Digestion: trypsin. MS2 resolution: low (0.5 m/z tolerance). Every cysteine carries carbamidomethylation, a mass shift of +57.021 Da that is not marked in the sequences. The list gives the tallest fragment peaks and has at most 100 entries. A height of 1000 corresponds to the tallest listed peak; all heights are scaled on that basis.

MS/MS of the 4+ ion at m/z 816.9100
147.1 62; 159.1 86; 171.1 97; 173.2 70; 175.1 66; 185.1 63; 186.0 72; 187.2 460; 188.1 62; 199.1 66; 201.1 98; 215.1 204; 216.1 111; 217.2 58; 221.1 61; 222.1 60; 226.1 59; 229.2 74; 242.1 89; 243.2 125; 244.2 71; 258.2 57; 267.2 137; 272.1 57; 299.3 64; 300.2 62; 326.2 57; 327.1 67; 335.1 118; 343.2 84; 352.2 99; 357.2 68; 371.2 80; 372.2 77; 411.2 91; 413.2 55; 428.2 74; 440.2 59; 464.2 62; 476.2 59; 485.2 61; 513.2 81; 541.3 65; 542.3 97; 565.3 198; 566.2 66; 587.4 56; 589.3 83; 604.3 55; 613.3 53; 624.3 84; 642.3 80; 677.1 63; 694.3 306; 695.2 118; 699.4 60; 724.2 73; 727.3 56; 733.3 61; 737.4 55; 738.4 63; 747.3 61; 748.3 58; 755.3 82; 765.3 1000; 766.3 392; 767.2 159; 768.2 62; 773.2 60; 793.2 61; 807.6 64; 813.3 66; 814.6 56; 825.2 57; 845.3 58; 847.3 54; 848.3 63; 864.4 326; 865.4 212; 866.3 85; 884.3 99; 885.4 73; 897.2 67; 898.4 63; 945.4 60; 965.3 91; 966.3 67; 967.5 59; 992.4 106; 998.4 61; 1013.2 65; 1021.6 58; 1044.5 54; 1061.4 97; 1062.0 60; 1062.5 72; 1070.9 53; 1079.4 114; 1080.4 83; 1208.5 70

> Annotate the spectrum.
y1	175.1
a2	187.2
b2	215.1
b3-NH3	326.2
y2	335.1
b3	343.2
y3	464.2
b5	513.2
y4	565.3
y4 iso1	566.2
b6-H2O	624.3
b6	642.3
y5	694.3
y5 iso1	695.2
b7-H2O	737.4
b7-NH3	738.4
y6-H2O	747.3
b7	755.3
y6	765.3
y6 iso1	766.3
y7-NH3	847.3
y7	864.4
y7 iso1	865.4
b8	884.3
b8 iso1	885.4
y8	965.3
y8 iso1	966.3
y9-H2O or y19-H2O²⁺	1061.4
y9	1079.4
y9 iso1	1080.4
y10	1208.5

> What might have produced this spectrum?
1. TLQGLEIELQSQLSM(ox)KAGLENTVAETECR (near certain)

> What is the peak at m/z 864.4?
The m/z 864.4 peak is y7, meaning the last 7 residues (VAETECR), charge 1+.

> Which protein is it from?
Keratin, type I cytoskeletal 13 (KRT13, P13646), residues 327 to 355.